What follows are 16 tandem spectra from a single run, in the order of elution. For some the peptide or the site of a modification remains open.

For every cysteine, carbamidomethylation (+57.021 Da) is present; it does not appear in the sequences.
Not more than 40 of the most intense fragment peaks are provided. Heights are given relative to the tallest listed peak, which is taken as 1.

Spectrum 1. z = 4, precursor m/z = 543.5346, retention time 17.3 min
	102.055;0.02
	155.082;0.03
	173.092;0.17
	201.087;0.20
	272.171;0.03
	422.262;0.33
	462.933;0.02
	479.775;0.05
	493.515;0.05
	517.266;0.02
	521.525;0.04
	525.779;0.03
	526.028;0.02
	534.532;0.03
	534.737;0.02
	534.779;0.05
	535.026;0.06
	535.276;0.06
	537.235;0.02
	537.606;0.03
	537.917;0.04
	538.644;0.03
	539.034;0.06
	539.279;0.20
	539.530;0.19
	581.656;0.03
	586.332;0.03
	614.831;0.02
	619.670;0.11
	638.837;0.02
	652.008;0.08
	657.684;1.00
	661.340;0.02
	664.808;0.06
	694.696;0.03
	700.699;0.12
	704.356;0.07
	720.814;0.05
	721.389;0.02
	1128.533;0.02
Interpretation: AENNENISKNVDVRPKTSR
How sure: firm, 99%
Also possible: none close
Precursor mass error: +0.1 ppm
Explained intensity: 78%
Cleavages seen: 9 of 18
Peaks accounted for: y_17+++ at 657.684; y_7++ at 422.262; precursor-NH3++++ at 539.279; b_2 at 201.087; precursor-NH3++++ 13C at 539.530; a_2 at 173.092; y_18+++ at 700.699; y_16+++ at 619.670; precursor-H2O++++ at 539.034; b_12++ at 664.808; y_8++ at 479.775; y_17++++ at 493.515; y_18++++ at 525.779; y_14+++ at 538.644; y_15+++ at 581.656; y_10++ at 586.332; y_18++++ 13C at 526.028; y_12+++ at 462.933; E immonium at 102.055

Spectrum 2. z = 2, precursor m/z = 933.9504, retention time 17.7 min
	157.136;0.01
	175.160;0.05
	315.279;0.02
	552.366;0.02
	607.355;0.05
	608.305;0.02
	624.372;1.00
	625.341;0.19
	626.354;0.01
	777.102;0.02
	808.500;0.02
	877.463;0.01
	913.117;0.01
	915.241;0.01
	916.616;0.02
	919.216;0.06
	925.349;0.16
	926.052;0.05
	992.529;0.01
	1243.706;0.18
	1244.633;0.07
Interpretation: none found

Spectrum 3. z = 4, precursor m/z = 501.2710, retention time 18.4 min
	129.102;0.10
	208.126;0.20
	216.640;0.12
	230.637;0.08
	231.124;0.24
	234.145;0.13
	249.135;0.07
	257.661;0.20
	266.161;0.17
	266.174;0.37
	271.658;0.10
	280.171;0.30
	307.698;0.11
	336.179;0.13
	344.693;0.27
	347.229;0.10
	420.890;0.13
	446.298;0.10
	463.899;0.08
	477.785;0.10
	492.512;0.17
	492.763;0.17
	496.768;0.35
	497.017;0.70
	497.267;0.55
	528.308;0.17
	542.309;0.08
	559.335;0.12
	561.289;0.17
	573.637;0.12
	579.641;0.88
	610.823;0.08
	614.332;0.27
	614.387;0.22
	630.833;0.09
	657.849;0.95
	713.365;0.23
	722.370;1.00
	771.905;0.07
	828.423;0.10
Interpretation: KHPPVESGDTPKDPAVISK
How sure: firm, 99%
Also possible: none close
Precursor mass error: +0.9 ppm
Explained intensity: 78%
Cleavages seen: 11 of 18
Peaks accounted for: y_14++ at 722.370; y_13++ at 657.849; y_17+++ at 579.641; precursor-NH3++++ at 497.017; precursor-NH3++++ 13C at 497.267; precursor-H2O++++ at 496.768; b_5++ at 280.171; b_6++ at 344.693; y_12++ at 614.332; y_14-H2O++ at 713.365; y_6 at 614.387; b_2 at 266.161; y_10++ at 528.308; y_2 at 234.145; b_6-NH3++ at 336.179; b_5 at 559.335; y_6++ at 307.698; y_9++ at 477.785; y_3 at 347.229; y_4 at 446.298; y_1-H2O at 129.102; b_5-NH3++ at 271.658; b_16++ at 828.423; b_5-NH3 at 542.309; b_4++ at 230.637; y_15++ at 771.905; b_2-NH3 at 249.135

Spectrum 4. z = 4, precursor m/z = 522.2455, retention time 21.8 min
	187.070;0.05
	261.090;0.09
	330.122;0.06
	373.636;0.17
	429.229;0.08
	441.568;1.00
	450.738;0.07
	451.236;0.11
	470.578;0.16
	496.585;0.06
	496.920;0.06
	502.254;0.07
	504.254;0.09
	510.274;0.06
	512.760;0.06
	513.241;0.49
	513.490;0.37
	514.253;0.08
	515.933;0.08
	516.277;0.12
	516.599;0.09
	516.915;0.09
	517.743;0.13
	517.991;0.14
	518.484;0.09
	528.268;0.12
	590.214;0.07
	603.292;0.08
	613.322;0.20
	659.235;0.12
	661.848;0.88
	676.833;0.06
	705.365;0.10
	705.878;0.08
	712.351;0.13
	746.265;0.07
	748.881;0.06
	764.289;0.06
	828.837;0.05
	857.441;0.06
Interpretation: MEEEASSPGLGCSKPHLEK
How sure: good, 90%
Also possible: none close
Precursor mass error: +1.1 ppm
Explained intensity: 52%
Cleavages seen: 6 of 18
Peaks accounted for: y_12+++ at 441.568; y_12++ at 661.848; y_11++ at 613.322; y_13+++ at 470.578; precursor-NH3++++ at 517.991; precursor-H2O++++ at 517.743; y_9++ at 528.268; b_6-H2O at 659.235; y_13++ at 705.365; b_2 at 261.090; b_7-H2O at 746.265; b_5 at 590.214; y_14++ at 748.881

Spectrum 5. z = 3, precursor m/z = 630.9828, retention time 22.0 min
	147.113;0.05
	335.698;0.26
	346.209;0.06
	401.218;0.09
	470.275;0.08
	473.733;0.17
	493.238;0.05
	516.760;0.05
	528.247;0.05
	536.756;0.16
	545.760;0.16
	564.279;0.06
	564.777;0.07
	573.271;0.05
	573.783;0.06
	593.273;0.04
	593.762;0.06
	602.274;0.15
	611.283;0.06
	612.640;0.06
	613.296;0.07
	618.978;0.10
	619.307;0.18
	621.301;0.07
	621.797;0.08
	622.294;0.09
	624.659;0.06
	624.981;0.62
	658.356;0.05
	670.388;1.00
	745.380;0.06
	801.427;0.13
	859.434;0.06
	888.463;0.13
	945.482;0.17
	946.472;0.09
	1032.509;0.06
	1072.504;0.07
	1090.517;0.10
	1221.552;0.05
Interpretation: KQNVSTSNSGSMPNLAQK
How sure: firm, 99%
Also possible: none close
Precursor mass error: +0.0 ppm
Explained intensity: 81%
Cleavages seen: 10 of 17
Peaks accounted for: y_6 at 670.388; precursor-H2O+++ at 624.981; y_6++ at 335.698; b_9++ at 473.733; y_9 at 945.482; b_11++ at 545.760; b_11-H2O++ at 536.756; b_12-H2O++ at 602.274; y_7 at 801.427; y_8 at 888.463; b_11 at 1090.517; b_9 at 946.472; y_7++ at 401.218; b_4 at 470.275; b_11-H2O at 1072.504; y_11-H2O++ at 564.777; b_8 at 859.434; y_3 at 346.209; b_7 at 745.380; y_11++ at 573.783; b_12++ at 611.283; y_10 at 1032.509; y_1 at 147.113; b_12 at 1221.552; y_10++ at 516.760; b_6 at 658.356; b_10-H2O++ at 493.238

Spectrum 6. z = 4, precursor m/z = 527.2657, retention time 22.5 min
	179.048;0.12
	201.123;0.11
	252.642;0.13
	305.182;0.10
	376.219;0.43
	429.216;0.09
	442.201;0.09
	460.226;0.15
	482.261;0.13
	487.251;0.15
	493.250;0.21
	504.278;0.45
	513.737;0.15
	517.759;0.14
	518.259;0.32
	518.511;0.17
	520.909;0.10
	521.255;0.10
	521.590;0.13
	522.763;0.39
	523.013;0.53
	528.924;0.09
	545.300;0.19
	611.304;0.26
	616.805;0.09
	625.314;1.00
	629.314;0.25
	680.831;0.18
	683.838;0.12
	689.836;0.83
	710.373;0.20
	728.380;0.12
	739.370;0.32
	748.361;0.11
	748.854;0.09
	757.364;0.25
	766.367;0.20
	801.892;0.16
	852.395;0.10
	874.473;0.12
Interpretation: EKEIEVECVKAESAQASAK
How sure: good, 90%
Also possible: none close
Precursor mass error: +1.3 ppm
Explained intensity: 78%
Cleavages seen: 8 of 18
Peaks accounted for: y_12++ at 625.314; y_13++ at 689.836; precursor-NH3++++ at 523.013; y_5 at 504.278; y_4 at 376.219; precursor-H2O++++ at 522.763; y_14++ at 739.370; b_5-H2O at 611.304; b_13-H2O++ at 757.364; b_5 at 629.314; y_14+++ at 493.250; b_6-H2O at 710.373; b_13++ at 766.367; y_11++ at 545.300; y_13-H2O++ at 680.831; b_14++ at 801.892; y_5-NH3 at 487.251; y_13+++ at 460.226; b_4-H2O at 482.261; y_5++ at 252.642; b_6 at 728.380; y_2-NH3 at 201.123; y_3 at 305.182; b_7++ at 429.216; y_12-NH3++ at 616.805

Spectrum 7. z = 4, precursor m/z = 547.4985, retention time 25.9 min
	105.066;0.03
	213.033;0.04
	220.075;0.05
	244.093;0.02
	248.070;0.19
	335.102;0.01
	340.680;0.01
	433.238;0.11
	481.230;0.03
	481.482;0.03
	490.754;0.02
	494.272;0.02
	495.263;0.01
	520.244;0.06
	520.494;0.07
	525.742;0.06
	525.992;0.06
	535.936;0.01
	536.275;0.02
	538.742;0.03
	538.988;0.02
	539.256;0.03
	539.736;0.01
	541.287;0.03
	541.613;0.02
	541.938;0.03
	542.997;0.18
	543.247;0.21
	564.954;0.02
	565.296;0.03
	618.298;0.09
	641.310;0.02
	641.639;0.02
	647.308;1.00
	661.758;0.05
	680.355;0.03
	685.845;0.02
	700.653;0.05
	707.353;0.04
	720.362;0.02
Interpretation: SCSCSRGPSVEDGKWYGVR
How sure: firm, 99%
Also possible: none close
Precursor mass error: +0.7 ppm
Explained intensity: 77%
Cleavages seen: 8 of 18
Peaks accounted for: y_17+++ at 647.308; precursor-NH3++++ at 543.247; b_2 at 248.070; precursor-H2O++++ at 542.997; y_7++ at 433.238; y_16+++ at 618.298; y_18++++ 13C at 525.992; y_18++++ at 525.742; b_12++ at 661.758; y_18+++ at 700.653; a_2 at 220.075; y_5 at 680.355; y_15+++ at 564.954; y_8++ at 490.754; y_4 at 494.272; y_5++ at 340.680; b_3 at 335.102

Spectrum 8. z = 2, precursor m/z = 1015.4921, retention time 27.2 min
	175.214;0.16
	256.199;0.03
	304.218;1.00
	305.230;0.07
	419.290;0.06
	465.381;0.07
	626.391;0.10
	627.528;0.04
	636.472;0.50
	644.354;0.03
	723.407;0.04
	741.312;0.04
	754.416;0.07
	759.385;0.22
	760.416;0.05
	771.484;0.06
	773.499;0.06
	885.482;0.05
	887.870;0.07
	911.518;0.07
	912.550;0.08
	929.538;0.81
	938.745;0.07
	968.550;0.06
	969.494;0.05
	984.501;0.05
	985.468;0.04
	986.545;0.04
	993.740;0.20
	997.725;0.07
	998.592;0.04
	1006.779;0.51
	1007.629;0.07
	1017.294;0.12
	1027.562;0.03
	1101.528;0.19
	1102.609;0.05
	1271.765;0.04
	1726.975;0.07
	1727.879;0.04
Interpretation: GPTSTSIDNIDGTPVRDER
How sure: tentative, 60%
Also possible: none close
Peaks accounted for: no ion series assigned

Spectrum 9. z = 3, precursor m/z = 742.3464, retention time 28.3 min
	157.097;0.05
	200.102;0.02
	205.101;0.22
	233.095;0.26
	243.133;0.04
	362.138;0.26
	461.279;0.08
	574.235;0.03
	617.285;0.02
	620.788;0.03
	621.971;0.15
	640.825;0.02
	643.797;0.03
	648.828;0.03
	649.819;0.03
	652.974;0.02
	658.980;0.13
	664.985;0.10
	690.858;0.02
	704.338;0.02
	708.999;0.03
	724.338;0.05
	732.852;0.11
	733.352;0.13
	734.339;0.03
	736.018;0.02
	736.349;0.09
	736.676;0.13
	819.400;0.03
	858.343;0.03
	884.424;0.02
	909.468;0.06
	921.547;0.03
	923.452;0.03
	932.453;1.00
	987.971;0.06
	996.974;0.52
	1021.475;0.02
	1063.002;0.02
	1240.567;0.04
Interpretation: TMEPEEEVEDDPKVHLEAK
How sure: good, 90%
Also possible: none close
Precursor mass error: -1.4 ppm
Explained intensity: 75%
Cleavages seen: 5 of 18
Peaks accounted for: y_16++ at 932.453; y_17++ at 996.974; b_2 at 233.095; b_3 at 362.138; a_2 at 205.101; y_16+++ at 621.971; precursor-NH3+++ at 736.676; y_17+++ at 664.985; precursor-H2O+++ at 736.349; y_8++ at 461.279; y_17-H2O++ at 987.971; LE internal at 243.133; y_8 at 921.547; y_14++ at 819.400; y_16-H2O++ at 923.452; y_11++ at 640.825

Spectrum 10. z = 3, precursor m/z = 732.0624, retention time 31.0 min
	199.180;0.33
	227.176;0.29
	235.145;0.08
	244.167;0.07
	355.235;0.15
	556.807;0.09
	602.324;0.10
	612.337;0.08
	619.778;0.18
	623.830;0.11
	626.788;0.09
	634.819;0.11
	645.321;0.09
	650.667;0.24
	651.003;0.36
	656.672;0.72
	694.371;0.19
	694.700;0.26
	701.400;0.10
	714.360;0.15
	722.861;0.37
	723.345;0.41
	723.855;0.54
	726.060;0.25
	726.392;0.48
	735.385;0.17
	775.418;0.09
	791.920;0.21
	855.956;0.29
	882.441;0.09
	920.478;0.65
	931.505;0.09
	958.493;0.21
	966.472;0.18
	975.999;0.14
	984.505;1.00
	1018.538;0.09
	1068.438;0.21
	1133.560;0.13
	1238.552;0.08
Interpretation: LLQEQLDEISSRSPPEKPK
How sure: good, 90%
Also possible: none close
Precursor mass error: +0.6 ppm
Explained intensity: 55%
Cleavages seen: 8 of 18
Peaks accounted for: y_17++ at 984.505; y_17+++ at 656.672; y_16++ at 920.478; precursor-NH3+++ at 726.392; a_2 at 199.180; y_15++ at 855.956; b_2 at 227.176; y_18+++ 13C at 694.700; precursor-H2O+++ at 726.060; y_14++ at 791.920; y_18+++ at 694.371; y_13++ at 735.385; b_3 at 355.235; y_10++ at 556.807; b_5 at 612.337; y_2 at 244.167

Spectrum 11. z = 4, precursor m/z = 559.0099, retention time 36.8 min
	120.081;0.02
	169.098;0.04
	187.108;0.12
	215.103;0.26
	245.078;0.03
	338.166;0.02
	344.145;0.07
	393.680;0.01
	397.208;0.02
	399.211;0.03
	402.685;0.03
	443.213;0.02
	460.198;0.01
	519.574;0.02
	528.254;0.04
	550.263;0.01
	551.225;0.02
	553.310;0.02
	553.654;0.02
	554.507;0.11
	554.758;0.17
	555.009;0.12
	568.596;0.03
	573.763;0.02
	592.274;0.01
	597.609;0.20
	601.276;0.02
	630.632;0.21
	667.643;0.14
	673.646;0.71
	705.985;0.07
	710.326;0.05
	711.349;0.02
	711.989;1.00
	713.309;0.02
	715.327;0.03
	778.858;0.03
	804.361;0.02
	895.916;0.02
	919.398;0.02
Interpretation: VDEVSFHSSVNLDEFESHR
How sure: firm, 99%
Also possible: none close
Precursor mass error: +1.0 ppm
Explained intensity: 90%
Cleavages seen: 14 of 18
Peaks accounted for: y_18+++ at 711.989; y_17+++ at 673.646; b_2 at 215.103; y_16+++ at 630.632; y_15+++ at 597.609; precursor-NH3++++ at 554.758; precursor-NH3++++ 13C at 555.009; a_2 at 187.108; precursor-H2O++++ at 554.507; b_3 at 344.145; y_12++ at 710.326; y_4 at 528.254; y_6++ at 402.685; DE internal at 245.078; y_3 at 399.211; b_13++ at 715.327; y_14+++ at 568.596; y_13++ at 778.858; y_5++ at 338.166; y_13+++ at 519.574; F immonium at 120.081; y_9++ at 573.763; y_6 at 804.361; y_15++ at 895.916; y_7 at 919.398; b_11++ at 601.276; b_4 at 443.213; y_7++ at 460.198; y_6-H2O++ at 393.680; b_11-H2O++ at 592.274

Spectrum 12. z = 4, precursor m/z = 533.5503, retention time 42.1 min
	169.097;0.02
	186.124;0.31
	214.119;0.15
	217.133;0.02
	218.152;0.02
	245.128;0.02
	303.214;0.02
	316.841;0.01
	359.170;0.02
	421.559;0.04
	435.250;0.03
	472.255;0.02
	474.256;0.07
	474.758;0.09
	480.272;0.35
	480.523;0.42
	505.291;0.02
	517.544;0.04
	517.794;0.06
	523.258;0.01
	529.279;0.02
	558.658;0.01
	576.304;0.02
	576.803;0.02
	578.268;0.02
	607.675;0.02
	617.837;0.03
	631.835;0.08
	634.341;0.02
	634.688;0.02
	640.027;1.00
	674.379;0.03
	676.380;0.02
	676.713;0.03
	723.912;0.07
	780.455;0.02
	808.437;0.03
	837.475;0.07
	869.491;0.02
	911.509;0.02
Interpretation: NVPFNIVLPHGNQLGIDKR
How sure: good, 90%
Also possible: none close
Precursor mass error: +1.1 ppm
Explained intensity: 78%
Cleavages seen: 8 of 18
Peaks accounted for: y_17+++ at 640.027; y_17++++ 13C at 480.523; y_17++++ at 480.272; a_2 at 186.124; b_2 at 214.119; y_13++ at 723.912; y_15++ at 837.475; y_11++ at 617.837; y_12++ at 674.379; PF internal at 245.128; PFNI internal at 472.255; y_2 at 303.214; y_16+++ at 607.675; PF-CO internal at 217.133; PFN internal at 359.170; y_14++ at 780.455; y_15+++ at 558.658

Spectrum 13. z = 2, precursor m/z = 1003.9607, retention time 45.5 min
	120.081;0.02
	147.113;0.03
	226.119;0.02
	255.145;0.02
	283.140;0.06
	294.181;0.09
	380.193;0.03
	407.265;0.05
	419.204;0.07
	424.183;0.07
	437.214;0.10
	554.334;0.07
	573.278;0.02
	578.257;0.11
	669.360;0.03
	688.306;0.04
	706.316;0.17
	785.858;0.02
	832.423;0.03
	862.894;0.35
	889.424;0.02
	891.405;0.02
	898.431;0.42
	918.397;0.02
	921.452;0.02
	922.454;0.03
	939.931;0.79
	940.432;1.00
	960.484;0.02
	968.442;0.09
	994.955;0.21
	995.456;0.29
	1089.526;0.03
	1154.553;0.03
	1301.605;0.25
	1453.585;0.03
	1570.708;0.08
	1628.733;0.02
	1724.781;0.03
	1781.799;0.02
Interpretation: AGPGPGPGDPDEQYDFLFK
How sure: firm, 99%
Also possible: none close
Precursor mass error: +0.5 ppm
Explained intensity: 87%
Cleavages seen: 15 of 18
Peaks accounted for: y_17++ 13C at 940.432; y_17++ at 939.931; y_15++ at 862.894; precursor-NH3++ at 995.456; y_10 at 1301.605; precursor-H2O++ at 994.955; b_9 at 706.316; b_6 at 437.214; y_18++ at 968.442; y_2 at 294.181; y_13 at 1570.708; b_6-H2O at 419.204; PGPGD internal at 424.183; y_4 at 554.334; b_4 at 283.140; y_3 at 407.265; b_9-H2O at 688.306; y_8 at 1089.526; b_5 at 380.193; y_5 at 669.360; y_15 at 1724.781; y_1 at 147.113; y_6 at 832.423; b_15 at 1453.585; y_13++ at 785.858; y_16++ at 891.405; F immonium at 120.081; b_11 at 918.397; a_4 at 255.145; y_16 at 1781.799; b_3 at 226.119; y_7 at 960.484; b_8-H2O at 573.278

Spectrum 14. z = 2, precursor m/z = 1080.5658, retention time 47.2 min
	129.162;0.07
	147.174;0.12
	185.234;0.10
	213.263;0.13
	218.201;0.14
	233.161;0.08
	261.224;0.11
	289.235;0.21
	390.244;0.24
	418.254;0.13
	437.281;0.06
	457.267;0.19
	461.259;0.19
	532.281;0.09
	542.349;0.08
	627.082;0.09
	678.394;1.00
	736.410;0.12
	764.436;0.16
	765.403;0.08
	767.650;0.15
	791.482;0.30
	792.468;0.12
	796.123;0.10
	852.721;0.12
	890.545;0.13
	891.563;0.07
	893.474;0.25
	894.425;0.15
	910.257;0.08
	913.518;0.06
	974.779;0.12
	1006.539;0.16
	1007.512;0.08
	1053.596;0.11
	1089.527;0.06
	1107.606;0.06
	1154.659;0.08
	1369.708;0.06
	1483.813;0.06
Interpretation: LVEDIGHELTYVLPYEAAK
How sure: tentative, 60%
Also possible: none close
Peaks accounted for: b_9 at 1006.539; b_18++ at 1007.512; b_12 at 1369.708

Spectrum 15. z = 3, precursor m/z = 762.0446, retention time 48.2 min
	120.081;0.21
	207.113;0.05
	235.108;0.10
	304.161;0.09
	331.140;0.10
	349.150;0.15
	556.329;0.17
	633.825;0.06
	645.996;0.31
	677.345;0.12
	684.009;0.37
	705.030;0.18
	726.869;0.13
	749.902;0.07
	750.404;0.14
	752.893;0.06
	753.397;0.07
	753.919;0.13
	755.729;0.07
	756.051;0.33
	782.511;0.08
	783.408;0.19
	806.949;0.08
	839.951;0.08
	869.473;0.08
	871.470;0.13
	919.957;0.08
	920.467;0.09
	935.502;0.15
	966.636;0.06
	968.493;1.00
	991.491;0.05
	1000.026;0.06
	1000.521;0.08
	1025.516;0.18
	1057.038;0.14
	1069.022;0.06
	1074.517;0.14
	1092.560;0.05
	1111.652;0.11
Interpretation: FSNPCILWLHADQAVLDER
How sure: firm, 99%
Also possible: none close
Precursor mass error: +0.6 ppm
Explained intensity: 56%
Cleavages seen: 9 of 18
Peaks accounted for: y_16++ at 968.493; y_17+++ at 684.009; y_16+++ at 645.996; F immonium at 120.081; y_13++ at 783.408; y_17++ at 1025.516; b_3 at 349.150; y_12++ at 726.869; b_2 at 235.108; b_3-H2O at 331.140; y_15++ 13C at 920.467; y_2 at 304.161; y_14++ at 839.951; y_15++ at 919.957; y_18++ at 1069.022; y_11++ at 633.825; a_2 at 207.113

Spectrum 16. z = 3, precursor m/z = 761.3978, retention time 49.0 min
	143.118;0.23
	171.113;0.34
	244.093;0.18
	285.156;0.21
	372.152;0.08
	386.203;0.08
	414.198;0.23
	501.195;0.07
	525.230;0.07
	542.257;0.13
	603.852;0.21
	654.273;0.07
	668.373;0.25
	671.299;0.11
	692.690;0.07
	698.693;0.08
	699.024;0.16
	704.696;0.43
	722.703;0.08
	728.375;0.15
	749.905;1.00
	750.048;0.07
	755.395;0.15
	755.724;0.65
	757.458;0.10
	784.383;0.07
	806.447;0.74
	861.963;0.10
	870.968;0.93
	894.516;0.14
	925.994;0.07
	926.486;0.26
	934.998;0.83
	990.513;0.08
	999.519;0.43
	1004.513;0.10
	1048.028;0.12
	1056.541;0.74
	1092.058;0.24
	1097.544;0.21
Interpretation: VANEQEIYEAQLHDLLQLR
How sure: firm, 99%
Also possible: none close
Precursor mass error: +0.6 ppm
Explained intensity: 92%
Cleavages seen: 11 of 18
Peaks accounted for: y_12++ at 749.905; y_14++ at 870.968; y_15++ at 934.998; y_13++ at 806.447; y_17++ at 1056.541; precursor-NH3+++ at 755.724; y_17+++ at 704.696; y_16++ at 999.519; b_2 at 171.113; y_15-NH3++ at 926.486; y_11++ at 668.373; y_18++ at 1092.058; a_2 at 143.118; b_4 at 414.198; y_10++ at 603.852; b_3 at 285.156; NE internal at 244.093; y_18+++ at 728.375; precursor-H2O+++ at 755.395; y_7 at 894.516; b_5 at 542.257; y_17-NH3++ at 1048.028; b_6 at 671.299; y_6 at 757.458; y_14-H2O++ at 861.963; y_16-H2O++ at 990.513; NEQ internal at 372.152; a_4 at 386.203; b_5-NH3 at 525.230; b_6-NH3 at 654.273; NEQE internal at 501.195; b_7 at 784.383; y_15-H2O++ at 925.994

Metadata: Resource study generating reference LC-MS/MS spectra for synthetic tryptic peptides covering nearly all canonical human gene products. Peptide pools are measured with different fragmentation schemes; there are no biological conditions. The sample: run type: standard. The peptide ions were fragmented by HCD. The sample consists of synthetic peptides.